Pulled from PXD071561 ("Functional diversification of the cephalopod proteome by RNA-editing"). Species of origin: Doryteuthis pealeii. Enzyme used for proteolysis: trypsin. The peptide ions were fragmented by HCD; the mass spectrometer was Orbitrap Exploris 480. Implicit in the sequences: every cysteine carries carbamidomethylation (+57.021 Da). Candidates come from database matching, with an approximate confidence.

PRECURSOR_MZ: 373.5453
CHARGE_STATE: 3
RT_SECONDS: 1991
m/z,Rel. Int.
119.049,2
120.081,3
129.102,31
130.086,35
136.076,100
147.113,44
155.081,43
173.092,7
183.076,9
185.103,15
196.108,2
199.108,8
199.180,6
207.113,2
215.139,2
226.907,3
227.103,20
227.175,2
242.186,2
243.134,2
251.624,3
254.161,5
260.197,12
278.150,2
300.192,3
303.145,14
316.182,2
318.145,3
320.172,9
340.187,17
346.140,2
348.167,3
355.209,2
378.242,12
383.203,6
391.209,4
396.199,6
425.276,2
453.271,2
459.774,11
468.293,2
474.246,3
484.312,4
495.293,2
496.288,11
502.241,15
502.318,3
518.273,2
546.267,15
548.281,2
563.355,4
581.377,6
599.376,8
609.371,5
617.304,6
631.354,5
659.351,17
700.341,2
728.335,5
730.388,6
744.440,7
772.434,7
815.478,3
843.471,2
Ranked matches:
1. EAYRPELIK 99%
Modifications: none
Molecular formula: C51H83N13O15
Backbone bonds with an ion: 7 of 8
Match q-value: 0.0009
Protein: Neurofilament protein (NF220, Q25388)
Location: 462-470
Stretches of unproven order: E6-L7
Peak identities: 129.102 = y1-H2O; 130.086 = y1-NH3; 136.076 = Imm-Y; 147.113 = y1; 173.092 = a2; 183.076 = b2-H2O; 199.108 = internal-PE-CO; 199.180 = internal-LI-CO; 215.139 = internal-EL-CO; 227.103 = internal-PE; 227.175 = internal-LI; 242.186 = y2-H2O; 243.134 = internal-EL; 251.624 = b4-H2O++; 254.161 = internal-RP; 260.197 = y2; 300.192 = y5++; 320.172 = internal-YR; 340.187 = internal-PEL; 346.140 = b3-H2O; 378.242 = y6++; 383.203 = internal-RPE; 391.209 = internal-AYR; 453.271 = internal-PELI; 459.774 = y7++; 484.312 = y4-H2O; 495.293 = y8++; 496.288 = internal-RPEL; 502.241 = b4-H2O; 502.318 = y4; 546.267 = internal-YRPE; 599.376 = y5; 617.304 = b5; 728.335 = b6-H2O